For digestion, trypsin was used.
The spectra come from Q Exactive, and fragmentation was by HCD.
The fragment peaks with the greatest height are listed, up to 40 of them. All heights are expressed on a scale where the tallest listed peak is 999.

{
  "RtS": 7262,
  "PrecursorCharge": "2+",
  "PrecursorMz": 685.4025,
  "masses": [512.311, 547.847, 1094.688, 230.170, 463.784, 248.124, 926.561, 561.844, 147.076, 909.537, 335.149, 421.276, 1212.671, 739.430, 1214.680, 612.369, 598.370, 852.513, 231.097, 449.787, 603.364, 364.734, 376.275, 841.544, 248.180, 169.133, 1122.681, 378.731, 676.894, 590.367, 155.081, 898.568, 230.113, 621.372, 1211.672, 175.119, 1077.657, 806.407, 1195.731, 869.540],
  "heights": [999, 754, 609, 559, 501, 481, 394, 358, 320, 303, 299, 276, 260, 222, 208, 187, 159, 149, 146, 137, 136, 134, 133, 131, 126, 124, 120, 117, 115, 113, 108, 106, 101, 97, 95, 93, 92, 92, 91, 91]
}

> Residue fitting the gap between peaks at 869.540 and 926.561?
A difference of 57.021 is observed; it matches glycine (G), residue mass 57.021.

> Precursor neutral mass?
1368.790 Da; that is (m/z − 1.00728) times 2.

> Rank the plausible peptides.
[+229.1629]-LREQLGPVTQ
Posterior probability: 0.99

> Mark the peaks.
147.08 (y1), 155.08 (int. GP), 230.11 (y2-H2O), 230.17 (cleaved tag), 231.10 (y2-NH3), 248.12 (y2), 463.78 (b6^2+), 512.31 (b7^2+), 561.84 (b8^2+), 603.36 (b9-H2O^2+), 612.37 (b9^2+), 676.89 (precursor-NH3^2+), 739.43 (b4-NH3), 841.54 (a5), 852.51 (b5-NH3), 869.54 (b5), 898.57 (a6), 909.54 (b6-NH3), 926.56 (b6), 1094.69 (a8), 1122.68 (b8)

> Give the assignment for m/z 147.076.
m/z 147.076 is y1: the last residue (Q), charge 1+.

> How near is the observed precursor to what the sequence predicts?
The m/z should be 685.4037 in theory, so the error is -1.7 ppm.

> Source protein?
Apolipoprotein A-I (APOA1, P02647), residues 84 to 93.